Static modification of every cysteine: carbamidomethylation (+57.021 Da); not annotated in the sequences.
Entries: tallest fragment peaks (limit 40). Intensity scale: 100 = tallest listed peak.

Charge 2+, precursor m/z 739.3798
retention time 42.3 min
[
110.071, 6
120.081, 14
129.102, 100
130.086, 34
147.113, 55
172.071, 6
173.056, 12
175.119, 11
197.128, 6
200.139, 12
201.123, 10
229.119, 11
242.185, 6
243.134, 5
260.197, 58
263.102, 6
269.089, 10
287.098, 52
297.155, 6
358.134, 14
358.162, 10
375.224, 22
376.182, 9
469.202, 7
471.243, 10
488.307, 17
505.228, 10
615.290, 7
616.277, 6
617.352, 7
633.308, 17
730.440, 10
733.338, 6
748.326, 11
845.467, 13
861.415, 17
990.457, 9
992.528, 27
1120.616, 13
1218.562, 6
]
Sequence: DGNAKFDLELDLK - 99%
PTMs: none
Elemental formula: C65H104N16O23
Share of listed intensity explained: 93%
Bond coverage: 11 of 12
Stretches of unproven order: D1-G2
Peak identities:
ion	m/z
y1	147.113
y2	260.197
y3	375.224
y4	488.307
y5	617.352
y6	730.440
y7	845.467
y8	992.528
y9	1120.616
b2	173.056
b3	287.098
b4	358.134
b6	633.308
b7	748.326
b8	861.415
b9	990.457
b11	1218.562
y1-H2O	129.102
y1-NH3	130.086
y2-H2O	242.185
b3-H2O	269.089
b5-NH3	469.202
b6-H2O	615.290
b6-NH3	616.277
internal-GN	172.071
internal-AK	200.139
internal-DL-CO	201.123
internal-DL	229.119
internal-LE	243.134
internal-FD	263.102
internal-DLE	358.162
internal-DLEL	471.243
internal-FDLE	505.228
immonium F	120.081

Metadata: Sample conditions: run type: standard. Fragmentation = HCD. The peptides are synthetic standards.